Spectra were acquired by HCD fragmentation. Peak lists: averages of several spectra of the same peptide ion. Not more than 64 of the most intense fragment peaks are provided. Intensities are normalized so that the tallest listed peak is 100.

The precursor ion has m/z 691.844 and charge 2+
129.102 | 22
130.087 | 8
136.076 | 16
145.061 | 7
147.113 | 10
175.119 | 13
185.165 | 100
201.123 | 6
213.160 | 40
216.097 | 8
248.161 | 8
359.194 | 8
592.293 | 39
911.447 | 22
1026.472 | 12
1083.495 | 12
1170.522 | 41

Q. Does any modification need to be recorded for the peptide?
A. Yes, record deamidation on N5.

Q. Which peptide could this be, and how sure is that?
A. VLSGN(deam)GYVSQETK
Confidence in the match: almost certain

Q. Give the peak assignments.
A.
129.102  y1-H2O
130.087  y1-NH3
136.076  Y immonium
145.061  int(SG)
147.113  y1
185.165  a2
201.123  int(LS)
213.160  b2
216.097  int(SQ)
248.161  y2
359.194  y3-H2O
592.293  y5
911.447  y8
1026.472  y9
1083.495  y10
1170.522  y11

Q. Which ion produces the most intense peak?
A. The peak at m/z 185.165 belongs to a2, i.e. the first 2 residues (VL), charge 1+, minus CO.

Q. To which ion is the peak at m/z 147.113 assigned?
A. m/z 147.113, ion y1, the last residue (K), charge 1+.